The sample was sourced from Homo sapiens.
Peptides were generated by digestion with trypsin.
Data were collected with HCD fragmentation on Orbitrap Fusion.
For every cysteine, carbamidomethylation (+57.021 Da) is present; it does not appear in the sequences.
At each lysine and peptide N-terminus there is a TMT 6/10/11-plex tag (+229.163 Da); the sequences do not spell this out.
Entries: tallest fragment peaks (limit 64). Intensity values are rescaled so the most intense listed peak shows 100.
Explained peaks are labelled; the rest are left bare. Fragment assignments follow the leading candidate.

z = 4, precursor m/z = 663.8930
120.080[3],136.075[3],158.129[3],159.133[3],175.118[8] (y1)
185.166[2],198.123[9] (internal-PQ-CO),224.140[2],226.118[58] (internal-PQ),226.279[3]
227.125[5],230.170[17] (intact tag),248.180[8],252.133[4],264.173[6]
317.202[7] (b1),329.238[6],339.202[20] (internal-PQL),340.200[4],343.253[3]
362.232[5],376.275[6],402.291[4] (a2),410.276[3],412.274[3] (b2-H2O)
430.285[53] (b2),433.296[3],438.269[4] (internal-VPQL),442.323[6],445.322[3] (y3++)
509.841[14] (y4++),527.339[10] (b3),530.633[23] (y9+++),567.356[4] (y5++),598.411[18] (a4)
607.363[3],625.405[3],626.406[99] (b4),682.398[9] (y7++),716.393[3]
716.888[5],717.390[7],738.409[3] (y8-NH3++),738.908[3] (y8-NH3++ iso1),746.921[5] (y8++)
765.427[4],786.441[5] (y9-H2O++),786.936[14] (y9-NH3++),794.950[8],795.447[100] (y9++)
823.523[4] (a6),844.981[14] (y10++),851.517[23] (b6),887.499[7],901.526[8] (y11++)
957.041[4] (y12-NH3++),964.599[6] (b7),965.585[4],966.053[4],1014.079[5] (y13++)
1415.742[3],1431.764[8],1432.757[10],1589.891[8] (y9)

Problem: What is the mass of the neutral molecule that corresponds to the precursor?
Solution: Take the m/z, subtract 1.00728, multiply what remains by 4, and you get 2651.543 Da.

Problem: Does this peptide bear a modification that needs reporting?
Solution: Nope.

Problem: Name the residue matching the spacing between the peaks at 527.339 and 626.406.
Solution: The gap comes to 99.067. The residue that fits is valine (V), residue mass 99.068.

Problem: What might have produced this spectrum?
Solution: SLPVPQLVPETEDEKKR
P(correct): 0.99

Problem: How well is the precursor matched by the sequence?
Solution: Expected m/z 663.8939; deviation -1.4 ppm.

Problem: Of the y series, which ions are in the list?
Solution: y1, y3, y4, y5, y7, y8, y9, y10, y11 and y13.